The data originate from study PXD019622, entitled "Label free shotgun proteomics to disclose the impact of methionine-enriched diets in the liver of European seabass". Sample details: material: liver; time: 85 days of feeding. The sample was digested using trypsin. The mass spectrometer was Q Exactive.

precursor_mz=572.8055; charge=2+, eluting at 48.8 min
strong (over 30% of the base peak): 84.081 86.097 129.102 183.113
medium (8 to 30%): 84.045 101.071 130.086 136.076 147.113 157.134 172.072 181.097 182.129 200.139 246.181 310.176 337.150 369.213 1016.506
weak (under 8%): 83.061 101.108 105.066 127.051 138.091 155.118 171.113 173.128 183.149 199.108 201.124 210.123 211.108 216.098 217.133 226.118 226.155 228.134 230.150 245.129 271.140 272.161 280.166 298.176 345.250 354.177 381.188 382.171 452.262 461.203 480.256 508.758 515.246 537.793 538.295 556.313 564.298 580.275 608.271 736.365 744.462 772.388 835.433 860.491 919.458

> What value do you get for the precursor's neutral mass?
Mass (neutral) 1143.596 Da, computed as (m/z − 1.00728) × 2.

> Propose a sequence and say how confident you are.
KPFSEFVYK
P(correct): 0.99
Next best: none found

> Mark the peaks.
84.05	imm(E-H2O)
84.08	imm(K-NH3)
101.11	a(1)+
129.10	y(1)-H2O+
130.09	y(1)-NH3+
136.08	imm(Y)
147.11	y(1)+
226.16	b(2)+
310.18	y(2)+
508.76	y(8)++
556.31	y(4)+
564.30	precursor-NH3++
736.37	b(6)+
772.39	y(6)+
835.43	b(7)+
919.46	y(7)+
1016.51	y(8)+